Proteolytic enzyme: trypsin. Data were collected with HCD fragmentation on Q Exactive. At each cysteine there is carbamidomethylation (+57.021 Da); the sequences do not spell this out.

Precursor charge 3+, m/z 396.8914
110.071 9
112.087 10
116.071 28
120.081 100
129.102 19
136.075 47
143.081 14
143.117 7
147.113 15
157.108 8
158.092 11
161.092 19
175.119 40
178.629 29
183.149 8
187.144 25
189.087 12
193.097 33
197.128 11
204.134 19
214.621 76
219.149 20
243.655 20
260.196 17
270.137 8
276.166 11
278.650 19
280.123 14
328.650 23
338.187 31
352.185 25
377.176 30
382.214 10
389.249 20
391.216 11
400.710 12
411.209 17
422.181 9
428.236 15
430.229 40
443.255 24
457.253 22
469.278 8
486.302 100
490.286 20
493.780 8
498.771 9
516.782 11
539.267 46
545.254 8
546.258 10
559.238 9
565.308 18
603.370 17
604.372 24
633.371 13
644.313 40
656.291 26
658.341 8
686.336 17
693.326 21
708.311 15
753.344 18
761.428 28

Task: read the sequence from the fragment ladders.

Neutral mass 1187.652 Da (precursor m/z 396.8914, 3+).

The y-ion series, read from the C-terminus, with a start of 19.018 (water plus a proton):
y1 175.119: +156.101 = R
y2 276.166: +101.047 = T
y3 389.249: +113.083 = L/I
y4 486.302: +97.053 = P
y5 633.371: +147.069 = F
y6 761.428: +128.057 = Q
Remaining mass between the last y ion and MH+: 427.23 = a stretch that the mass alone does not identify

From these steps alone: [427.23 Da]QFPLTR. L = Leu or Ile.

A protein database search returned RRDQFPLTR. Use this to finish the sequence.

RRD accounts for the 427.23 gap (calc. 427.229).
Whole peptide: calculated 1187.652 Da, measured 1187.652.

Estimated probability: 99%
Ion assignments: y1 at 175.119, y2 at 276.166, y3 at 389.249, y4 at 486.302, y4^2 at 243.655, y5 at 633.371, y6 at 761.428, y8^2 at 516.782, b2^2 at 157.108, b3 at 428.236, b3^2 at 214.621, b4^2 at 278.650, b5^2 at 352.185, b6^2 at 400.710, b7^2 at 457.253, y1-NH3 at 158.092, y4-NH3 at 469.278, b3-NH3 at 411.209, b4-NH3 at 539.267, b4-NH3^2 at 270.137, b5-NH3 at 686.336, b8-H2O^2 at 498.771, prec-NH3^3 at 391.216, imm. R-NH3 at 112.087, imm. F at 120.081
Further peaks fit a co-eluting peptide: GYTLPPHCSR, 3+, precursor 396.53. Ions: y3 at 422.181, y4 at 559.238, y5 at 656.291, y6 at 753.344